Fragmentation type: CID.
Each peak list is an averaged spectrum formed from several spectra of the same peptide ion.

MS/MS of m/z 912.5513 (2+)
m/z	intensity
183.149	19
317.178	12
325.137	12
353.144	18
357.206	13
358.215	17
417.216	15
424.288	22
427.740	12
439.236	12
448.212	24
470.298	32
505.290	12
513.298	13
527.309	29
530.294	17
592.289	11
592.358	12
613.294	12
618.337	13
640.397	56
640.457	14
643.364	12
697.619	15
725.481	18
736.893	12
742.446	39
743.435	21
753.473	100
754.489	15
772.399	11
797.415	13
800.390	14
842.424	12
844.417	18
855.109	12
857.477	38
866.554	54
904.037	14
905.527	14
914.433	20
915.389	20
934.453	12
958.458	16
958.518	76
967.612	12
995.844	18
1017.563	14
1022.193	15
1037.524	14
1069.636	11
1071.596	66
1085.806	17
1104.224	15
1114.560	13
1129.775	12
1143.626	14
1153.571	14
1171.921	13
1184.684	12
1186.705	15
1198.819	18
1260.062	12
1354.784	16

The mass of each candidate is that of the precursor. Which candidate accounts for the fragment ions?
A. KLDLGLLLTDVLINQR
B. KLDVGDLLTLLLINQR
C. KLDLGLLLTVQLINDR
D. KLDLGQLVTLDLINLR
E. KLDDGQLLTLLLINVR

KLDLGLLLTDVLINQR, candidate A. Tally of matched b and y ions: 16 for A, 6 for B, 12 for C, 5 for D and 1 for E.

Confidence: 0.99
Explained peaks:
357.206 b(3)
417.216 y(3)
470.298 b(4)
527.309 b(5)
530.294 y(4)
640.397 b(6)
643.364 y(5)
725.481 a(7)
742.446 y(6)
753.473 b(7)
754.489 b(7) isotope
857.477 y(7)
866.554 b(8)
904.037 precursor-NH3++
958.518 y(8)
967.612 b(9)
1071.596 y(9)
1184.684 y(10)
1354.784 y(12)